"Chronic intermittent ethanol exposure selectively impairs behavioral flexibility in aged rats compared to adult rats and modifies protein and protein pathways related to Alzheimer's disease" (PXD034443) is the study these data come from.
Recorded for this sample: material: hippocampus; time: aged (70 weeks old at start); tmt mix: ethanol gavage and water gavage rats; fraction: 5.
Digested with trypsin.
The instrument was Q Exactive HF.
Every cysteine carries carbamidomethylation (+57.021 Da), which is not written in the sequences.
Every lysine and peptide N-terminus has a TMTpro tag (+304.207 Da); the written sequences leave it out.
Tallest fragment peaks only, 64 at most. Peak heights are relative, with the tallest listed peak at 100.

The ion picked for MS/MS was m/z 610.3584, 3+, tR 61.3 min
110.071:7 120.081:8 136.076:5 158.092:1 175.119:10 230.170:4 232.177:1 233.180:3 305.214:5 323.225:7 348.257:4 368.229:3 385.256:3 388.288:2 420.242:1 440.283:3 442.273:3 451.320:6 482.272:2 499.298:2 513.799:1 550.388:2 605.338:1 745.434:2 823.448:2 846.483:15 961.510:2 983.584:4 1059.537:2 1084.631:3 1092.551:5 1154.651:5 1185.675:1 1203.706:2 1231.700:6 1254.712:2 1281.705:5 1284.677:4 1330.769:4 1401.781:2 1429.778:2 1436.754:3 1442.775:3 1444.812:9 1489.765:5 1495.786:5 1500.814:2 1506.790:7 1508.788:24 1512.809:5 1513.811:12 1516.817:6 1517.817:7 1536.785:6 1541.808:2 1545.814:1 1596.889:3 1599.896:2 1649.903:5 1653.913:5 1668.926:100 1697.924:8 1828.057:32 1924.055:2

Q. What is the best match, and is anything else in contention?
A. KMDTFVNPLR (99%)

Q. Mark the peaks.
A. {"imm F": 120.08, "y1-NH3": 158.09, "y1": 175.12, "whole tag": 305.21, "y3-NH3": 368.23, "y3": 385.26, "y4-NH3": 482.27, "y4": 499.30, "y6": 745.43, "y7": 846.48, "y8": 961.51, "b3": 983.58, "b4": 1084.63, "y9": 1092.55, "a5": 1203.71, "b5": 1231.70, "b6": 1330.77, "b7": 1444.81}

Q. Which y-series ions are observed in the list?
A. y1, y3, y4, y6, y7, y8 and y9.